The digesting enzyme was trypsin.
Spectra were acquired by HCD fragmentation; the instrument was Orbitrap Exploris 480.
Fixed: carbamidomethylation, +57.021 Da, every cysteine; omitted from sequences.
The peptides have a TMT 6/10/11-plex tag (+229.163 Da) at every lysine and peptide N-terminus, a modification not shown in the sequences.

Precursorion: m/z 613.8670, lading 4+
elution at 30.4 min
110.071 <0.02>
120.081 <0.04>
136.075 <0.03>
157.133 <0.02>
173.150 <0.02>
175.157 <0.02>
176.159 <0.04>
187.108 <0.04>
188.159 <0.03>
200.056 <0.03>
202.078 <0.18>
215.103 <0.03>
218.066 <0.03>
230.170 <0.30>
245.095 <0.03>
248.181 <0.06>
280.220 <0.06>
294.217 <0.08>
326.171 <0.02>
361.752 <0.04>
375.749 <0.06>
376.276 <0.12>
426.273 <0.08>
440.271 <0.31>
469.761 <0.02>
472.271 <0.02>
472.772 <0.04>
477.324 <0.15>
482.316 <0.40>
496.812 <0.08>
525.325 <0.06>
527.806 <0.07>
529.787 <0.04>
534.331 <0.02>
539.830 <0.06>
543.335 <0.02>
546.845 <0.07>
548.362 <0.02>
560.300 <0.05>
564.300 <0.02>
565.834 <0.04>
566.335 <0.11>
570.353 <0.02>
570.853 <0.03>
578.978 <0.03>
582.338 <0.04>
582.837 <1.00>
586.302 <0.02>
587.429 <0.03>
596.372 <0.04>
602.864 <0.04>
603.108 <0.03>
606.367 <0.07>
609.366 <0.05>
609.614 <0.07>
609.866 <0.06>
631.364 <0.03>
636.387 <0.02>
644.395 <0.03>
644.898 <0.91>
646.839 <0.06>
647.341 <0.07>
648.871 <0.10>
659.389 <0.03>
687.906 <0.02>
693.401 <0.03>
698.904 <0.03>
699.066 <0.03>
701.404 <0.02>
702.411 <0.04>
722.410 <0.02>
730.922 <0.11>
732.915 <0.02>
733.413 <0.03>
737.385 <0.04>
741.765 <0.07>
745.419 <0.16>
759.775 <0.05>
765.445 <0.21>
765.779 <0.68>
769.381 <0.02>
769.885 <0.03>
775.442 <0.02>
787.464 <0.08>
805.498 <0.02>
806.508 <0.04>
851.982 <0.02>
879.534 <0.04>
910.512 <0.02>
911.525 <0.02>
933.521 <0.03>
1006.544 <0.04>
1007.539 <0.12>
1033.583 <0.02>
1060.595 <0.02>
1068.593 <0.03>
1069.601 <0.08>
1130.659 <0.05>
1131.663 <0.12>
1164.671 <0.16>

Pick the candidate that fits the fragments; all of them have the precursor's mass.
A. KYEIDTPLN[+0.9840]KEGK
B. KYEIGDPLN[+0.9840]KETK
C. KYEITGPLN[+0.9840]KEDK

B
Matched b and y ions stand at 11 for A, 25 for B and 11 for C.

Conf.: 99%
Peak labels: 582.837 = b6(2+); 644.898 = y7(2+); 482.316 = y4(2+); 440.271 = b3(2+); 230.170 = whole tag; 745.419 = b9(2+); 1164.671 = b6; 477.324 = y2; 376.276 = y1; 730.922 = y9(2+); 496.812 = b4(2+); 787.464 = y10(2+); 294.217 = b1(2+); 606.367 = y3; 609.614 = p-NH3(4+); 375.749 = b2(2+); 609.866 = p-NH3(4+)+i; 539.830 = y5(2+); 525.325 = b5(2+); 609.366 = p-H2O(4+); 596.372 = y6(2+); 702.411 = y8(2+); 879.534 = b3; 587.429 = b1; 136.075 = Imm-Y; 933.521 = y12(2+); 659.389 = b11(3+); 631.364 = b7(2+); 693.401 = y8-H2O(2+); 326.171 = DPL internal; 851.982 = y11(2+); 722.410 = y9-NH3(2+); 687.906 = b8(2+); 636.387 = y7-NH3(2+)